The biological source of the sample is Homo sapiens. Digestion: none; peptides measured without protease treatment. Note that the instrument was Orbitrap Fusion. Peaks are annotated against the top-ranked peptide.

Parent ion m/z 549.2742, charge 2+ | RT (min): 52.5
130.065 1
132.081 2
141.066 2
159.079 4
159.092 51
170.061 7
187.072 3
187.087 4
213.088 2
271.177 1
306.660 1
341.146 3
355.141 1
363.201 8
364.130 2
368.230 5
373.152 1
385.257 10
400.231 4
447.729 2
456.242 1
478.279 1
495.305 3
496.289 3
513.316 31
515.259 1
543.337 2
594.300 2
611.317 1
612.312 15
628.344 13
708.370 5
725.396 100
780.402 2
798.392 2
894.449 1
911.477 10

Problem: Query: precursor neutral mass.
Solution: Multiplying (m/z − 1.00728) by 2 gives a neutral mass of 1096.534 Da.

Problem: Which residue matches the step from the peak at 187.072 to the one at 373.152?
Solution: They sit 186.080 apart, and that matches tryptophan (W) (residue mass 186.079).

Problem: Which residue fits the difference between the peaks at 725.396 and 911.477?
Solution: Observed difference: 186.081. Matching residue: tryptophan (W). Residue mass: 186.079.

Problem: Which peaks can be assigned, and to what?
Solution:
385.26 → y3+
513.32 → y4+
628.34 → y5+
725.40 → y6+
363.20 → y6++
911.48 → y7+
456.24 → y7++
187.07 → b2+
373.15 → b3+
271.18 → y2-NH3+
368.23 → y3-NH3+
495.31 → y4-H2O+
496.29 → y4-NH3+
611.32 → y5-NH3+
708.37 → y6-NH3+
894.45 → y7-NH3+
447.73 → y7-NH3++
355.14 → b3-H2O+
159.08 → a2+
213.09 → PD internal
341.15 → PDQ internal
594.30 → PDQPR internal
159.09 → immonium W

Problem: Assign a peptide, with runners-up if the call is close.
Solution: GEWPDQPRI, high

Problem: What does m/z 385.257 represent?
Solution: m/z 385.257 = y3+; the last 3 residues (PRI), charge 1+.

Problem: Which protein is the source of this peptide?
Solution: Lysine-specific demethylase RSBN1L (RSBN1L, Q6PCB5), residues 596 to 604.

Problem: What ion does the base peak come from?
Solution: The annotation at m/z 725.396 is y6+, which stands for the last 6 residues (PDQPRI), charge 1+.

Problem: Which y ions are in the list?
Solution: y3, y4, y5, y6 and y7.